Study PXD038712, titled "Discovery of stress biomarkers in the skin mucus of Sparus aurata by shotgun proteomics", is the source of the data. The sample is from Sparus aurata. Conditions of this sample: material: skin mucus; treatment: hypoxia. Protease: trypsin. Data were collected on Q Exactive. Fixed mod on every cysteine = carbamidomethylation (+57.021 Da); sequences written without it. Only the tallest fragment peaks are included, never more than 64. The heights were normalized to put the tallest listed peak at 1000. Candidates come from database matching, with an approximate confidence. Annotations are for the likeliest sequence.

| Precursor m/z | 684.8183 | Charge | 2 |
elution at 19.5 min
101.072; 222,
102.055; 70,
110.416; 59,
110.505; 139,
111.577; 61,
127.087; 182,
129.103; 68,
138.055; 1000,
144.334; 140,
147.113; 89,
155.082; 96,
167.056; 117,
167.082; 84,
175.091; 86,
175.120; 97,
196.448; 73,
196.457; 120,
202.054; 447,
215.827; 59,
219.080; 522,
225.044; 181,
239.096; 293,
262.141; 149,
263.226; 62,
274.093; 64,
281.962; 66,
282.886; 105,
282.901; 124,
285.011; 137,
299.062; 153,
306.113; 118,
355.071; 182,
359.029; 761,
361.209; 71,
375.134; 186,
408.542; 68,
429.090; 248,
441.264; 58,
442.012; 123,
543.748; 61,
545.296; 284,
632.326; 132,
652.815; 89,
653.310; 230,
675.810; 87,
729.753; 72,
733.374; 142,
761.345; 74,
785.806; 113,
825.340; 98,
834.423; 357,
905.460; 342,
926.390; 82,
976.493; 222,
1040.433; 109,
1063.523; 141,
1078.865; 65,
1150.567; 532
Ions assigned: y1+ at 147.113; y2+ at 262.141; y3+ at 361.209; y5+ at 545.296; y6+ at 632.326; y7+ at 733.374; y8+ at 834.423; y9+ at 905.460; y10+ at 976.493; y11+ at 1063.523; y12+ at 1150.567; b2+ at 219.080; b3+ at 306.113; y1-H2O+ at 129.103; b2-CH4SO+ at 155.082; b4-H2O+ at 375.134; parent-H2O++ at 675.810
Peptide: AM(+15.99)SSAATTSPSVDK
Certainty: 99%
Modifications: oxidation on M2
Chemical formula: C54H93N15O24S
Theoretical neutral mass: 1367.6239 Da
Explained intensity: 35%
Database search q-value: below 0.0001
Precursor neutral mass: 1367.622 Da